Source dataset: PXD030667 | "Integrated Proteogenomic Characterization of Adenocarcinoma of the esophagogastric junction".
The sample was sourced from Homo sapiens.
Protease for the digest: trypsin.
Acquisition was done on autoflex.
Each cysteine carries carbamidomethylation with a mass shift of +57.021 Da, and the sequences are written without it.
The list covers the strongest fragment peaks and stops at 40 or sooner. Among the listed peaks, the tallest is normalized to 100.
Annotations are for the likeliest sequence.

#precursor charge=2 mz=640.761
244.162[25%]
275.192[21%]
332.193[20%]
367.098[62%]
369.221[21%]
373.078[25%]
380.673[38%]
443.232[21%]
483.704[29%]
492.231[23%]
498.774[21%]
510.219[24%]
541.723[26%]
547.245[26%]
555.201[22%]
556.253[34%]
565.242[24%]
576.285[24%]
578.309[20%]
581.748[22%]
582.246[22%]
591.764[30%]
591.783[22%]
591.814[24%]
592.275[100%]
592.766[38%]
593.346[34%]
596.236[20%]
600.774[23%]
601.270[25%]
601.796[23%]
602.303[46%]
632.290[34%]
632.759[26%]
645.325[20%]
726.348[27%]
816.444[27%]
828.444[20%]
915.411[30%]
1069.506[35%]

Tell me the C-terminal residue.
R = arginine.

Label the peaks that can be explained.
- b3, 367.10
- y6²⁺, 380.67
- y9-H3PO4²⁺, 492.23
- y10-H3PO4²⁺, 556.25
- precursor-H3PO4²⁺, 591.78
- y5, 593.35
- y10-H2O²⁺, 596.24
- y8-H3PO4, 816.44

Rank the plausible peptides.
AQS[Phospho]PGS[Phospho]PLHAR (confidence 0.99)